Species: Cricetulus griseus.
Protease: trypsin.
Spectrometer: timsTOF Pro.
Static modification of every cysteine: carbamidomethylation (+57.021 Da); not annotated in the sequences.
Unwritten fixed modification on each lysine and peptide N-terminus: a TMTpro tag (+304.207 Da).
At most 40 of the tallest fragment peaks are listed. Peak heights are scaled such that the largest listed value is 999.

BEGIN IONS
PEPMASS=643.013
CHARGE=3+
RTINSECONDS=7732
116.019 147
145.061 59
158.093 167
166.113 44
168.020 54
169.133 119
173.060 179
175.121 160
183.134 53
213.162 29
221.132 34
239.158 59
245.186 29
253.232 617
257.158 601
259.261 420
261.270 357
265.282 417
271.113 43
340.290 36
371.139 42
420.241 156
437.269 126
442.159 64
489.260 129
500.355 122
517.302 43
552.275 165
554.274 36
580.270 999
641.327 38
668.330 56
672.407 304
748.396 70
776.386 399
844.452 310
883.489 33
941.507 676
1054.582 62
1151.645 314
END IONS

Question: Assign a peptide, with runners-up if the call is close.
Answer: DCPVPLPGDGDLLVR [0.99]

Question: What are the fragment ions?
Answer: 158.093 y1-NH3, 175.121 y1, 257.158 y2-NH3, 420.241 b1, 442.159 int PGDGD, 500.355 y4, 552.275 a2, 580.270 b2, 672.407 y6, 748.396 a4, 776.386 b4, 844.452 y8, 941.507 y9, 1054.582 y10, 1151.645 y11

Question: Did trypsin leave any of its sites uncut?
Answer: Missed cleavages: none.